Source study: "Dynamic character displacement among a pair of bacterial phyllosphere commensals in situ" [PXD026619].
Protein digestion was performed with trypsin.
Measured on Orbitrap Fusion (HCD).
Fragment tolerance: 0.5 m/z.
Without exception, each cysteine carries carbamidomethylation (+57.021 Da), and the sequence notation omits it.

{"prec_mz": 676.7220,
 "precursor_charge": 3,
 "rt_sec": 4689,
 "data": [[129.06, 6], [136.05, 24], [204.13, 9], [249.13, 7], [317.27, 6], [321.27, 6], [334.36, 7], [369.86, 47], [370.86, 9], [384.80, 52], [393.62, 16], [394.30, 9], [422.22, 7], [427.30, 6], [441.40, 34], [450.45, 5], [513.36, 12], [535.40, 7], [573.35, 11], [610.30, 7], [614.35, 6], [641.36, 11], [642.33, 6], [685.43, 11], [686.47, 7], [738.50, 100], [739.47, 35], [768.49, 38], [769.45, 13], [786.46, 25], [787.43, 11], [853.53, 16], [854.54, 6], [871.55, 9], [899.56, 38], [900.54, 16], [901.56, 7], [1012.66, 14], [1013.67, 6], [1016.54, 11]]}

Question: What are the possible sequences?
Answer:
1) RGTVVTATILYDPPAGVIGK [0.99]

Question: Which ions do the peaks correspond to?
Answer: 136.05 imm Y; 204.13 y2; 317.27 y3; 321.27 y7^2; 369.86 y8^2; 393.62 b8^2; 427.30 y9^2; 450.45 b9^2; 513.36 b5; 614.35 b6; 641.36 y7; 642.33 y7 13C; 685.43 b7; 686.47 b7 13C; 738.50 y8; 739.47 y8 13C; 768.49 b8-H2O; 786.46 b8; 787.43 b8 13C; 853.53 y9; 854.54 y9 13C; 871.55 a9; 899.56 b9; 900.54 b9 13C; 1012.66 b10; 1013.67 b10 13C; 1016.54 y10

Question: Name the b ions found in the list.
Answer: b5, b6, b7, b8, b9 and b10.

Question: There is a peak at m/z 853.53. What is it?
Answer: mz=853.53; ion=y9; description=the last 9 residues (DPPAGVIGK), charge 1+

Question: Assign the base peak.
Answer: m/z 738.50 is due to y8, that is, the last 8 residues (PPAGVIGK), charge 1+.

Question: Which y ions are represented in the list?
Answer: y2, y3, y7, y8, y9 and y10.